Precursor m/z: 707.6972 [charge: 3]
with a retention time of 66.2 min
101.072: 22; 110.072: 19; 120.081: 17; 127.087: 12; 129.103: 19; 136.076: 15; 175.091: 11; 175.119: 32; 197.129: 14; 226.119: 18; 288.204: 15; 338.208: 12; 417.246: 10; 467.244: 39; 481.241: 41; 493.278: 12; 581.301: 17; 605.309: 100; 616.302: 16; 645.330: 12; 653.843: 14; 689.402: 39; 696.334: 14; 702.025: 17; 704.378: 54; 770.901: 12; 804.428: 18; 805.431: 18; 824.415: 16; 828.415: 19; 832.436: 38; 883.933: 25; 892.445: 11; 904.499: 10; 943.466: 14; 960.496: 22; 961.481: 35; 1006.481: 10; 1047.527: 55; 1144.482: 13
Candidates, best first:
#1 (-17.03)-QLIQDKDHLSQQVGMLER	99%
Theoretical neutral mass: 2120.0684 Da | Error: +0.6 ppm | Matched intensity: 64% | Measured neutral mass: 2120.070 Da
Fragment matches:
ion	m/z
y5	605.309
y9	1047.527
y6	704.378
b8 2+	481.241
y7	832.436
b8	961.481
y1	175.119
y15-NH3 2+	883.933
Imm-Q	101.072
y8	960.496
y14 2+	828.415
Imm-H	110.072
prec-NH3 3+	702.025
b7	824.415
a2	197.129
b8-H2O	943.466
y13 2+	770.901
b3	338.208
b11 2+	645.330
y15 2+	892.445
y3	417.246

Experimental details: Species: Homo sapiens. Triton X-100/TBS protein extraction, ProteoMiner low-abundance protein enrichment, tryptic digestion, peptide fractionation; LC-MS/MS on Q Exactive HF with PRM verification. Sample details: material: bladder tissue; method: LC-MS/MS, Q Exactive HF. The digesting enzyme was trypsin. Fragmentation type: HCD.